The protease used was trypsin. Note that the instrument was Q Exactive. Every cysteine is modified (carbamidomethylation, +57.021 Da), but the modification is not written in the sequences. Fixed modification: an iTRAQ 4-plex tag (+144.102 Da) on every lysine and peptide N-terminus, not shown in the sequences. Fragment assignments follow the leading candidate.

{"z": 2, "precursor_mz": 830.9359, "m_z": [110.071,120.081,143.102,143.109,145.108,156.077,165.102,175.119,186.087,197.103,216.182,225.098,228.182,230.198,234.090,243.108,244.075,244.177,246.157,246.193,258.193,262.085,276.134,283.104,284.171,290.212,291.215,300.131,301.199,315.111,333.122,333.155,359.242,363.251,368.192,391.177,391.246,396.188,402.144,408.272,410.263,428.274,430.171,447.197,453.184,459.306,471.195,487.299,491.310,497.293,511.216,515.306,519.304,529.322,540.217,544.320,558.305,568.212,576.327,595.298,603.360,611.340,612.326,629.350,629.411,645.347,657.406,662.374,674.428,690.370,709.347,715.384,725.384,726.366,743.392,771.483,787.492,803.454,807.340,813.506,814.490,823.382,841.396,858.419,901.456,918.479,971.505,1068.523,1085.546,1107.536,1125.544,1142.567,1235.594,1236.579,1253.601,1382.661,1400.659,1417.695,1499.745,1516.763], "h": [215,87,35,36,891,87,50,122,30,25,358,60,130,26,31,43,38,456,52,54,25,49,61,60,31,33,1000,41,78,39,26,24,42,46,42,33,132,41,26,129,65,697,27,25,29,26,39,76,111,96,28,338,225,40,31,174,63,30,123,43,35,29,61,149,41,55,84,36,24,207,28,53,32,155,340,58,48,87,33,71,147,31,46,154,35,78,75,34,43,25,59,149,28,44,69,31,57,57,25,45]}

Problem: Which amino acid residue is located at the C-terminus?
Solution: Lysine (K).

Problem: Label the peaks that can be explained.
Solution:
- y1, 291.22
- y2, 428.27
- y3, 515.31
- y4, 629.35
- y5, 743.39
- y6, 858.42
- y7, 971.51
- y8, 1085.55
- y9, 1142.57
- y11, 1417.70
- y11++, 709.35
- b1, 244.18
- b2, 391.25
- b3, 519.30
- b4, 576.33
- b5, 690.37
- b6, 803.45
- b7, 918.48
- y2-H2O, 410.26
- y3-H2O, 497.29
- y4-H2O, 611.34
- y4-NH3, 612.33
- y5-H2O, 725.38
- y5-NH3, 726.37
- y6-NH3, 841.40
- y8-NH3, 1068.52
- y9-NH3, 1125.54
- y10-NH3, 1253.60
- y11-NH3, 1400.66
- b7-NH3, 901.46
- a1, 216.18
- a2, 363.25
- a3, 491.31
- a5, 662.37
- int QG, 186.09
- int SH-CO, 197.10
- int SH, 225.10
- int FQ, 276.13
- int QGN, 300.13
- int FQG, 333.16
- int FQGN, 447.20
- int NNSH, 453.18
- imm. H, 110.07
- imm. F, 120.08
- intact tag, 145.11

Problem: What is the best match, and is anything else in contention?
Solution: VFQGNLDNNSHK [99%]

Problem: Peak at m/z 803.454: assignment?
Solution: The peak at m/z 803.454 is the ion b6, which here means the first 6 residues (VFQGNL), charge 1+.

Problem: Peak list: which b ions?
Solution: b1, b2, b3, b4, b5, b6 and b7.

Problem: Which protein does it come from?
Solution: Lactadherin (Mfge8, P21956), residues 419 to 430.